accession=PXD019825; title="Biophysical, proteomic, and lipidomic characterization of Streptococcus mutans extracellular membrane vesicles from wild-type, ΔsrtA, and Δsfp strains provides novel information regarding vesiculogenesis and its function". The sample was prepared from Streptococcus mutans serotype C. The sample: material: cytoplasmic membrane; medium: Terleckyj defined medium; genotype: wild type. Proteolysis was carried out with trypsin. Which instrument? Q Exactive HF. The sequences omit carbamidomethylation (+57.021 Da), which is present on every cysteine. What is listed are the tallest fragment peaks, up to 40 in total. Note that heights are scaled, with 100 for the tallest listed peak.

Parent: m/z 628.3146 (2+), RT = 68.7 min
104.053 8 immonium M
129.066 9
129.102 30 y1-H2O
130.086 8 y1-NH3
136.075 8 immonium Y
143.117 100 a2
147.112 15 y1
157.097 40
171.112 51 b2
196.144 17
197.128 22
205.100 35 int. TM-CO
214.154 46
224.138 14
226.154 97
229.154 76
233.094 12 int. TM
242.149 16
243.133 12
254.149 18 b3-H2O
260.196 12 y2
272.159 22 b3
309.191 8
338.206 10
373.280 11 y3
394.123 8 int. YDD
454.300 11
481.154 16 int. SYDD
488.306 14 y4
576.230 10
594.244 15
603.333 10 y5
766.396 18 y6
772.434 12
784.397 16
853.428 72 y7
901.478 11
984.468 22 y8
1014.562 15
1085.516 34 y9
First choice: AVTMSYDDLIK [confident]
Modified residues: none
Theoretical neutral mass: 1254.6166 Da
Precursor error: -1.5 ppm
Bond coverage: 9 of 10
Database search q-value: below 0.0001
From protein: Ribosome-binding ATPase YchF (ychF, A0AAX1K1Y5)
Species: Streptococcus mutans
Order not shown by the fragments: A1-V2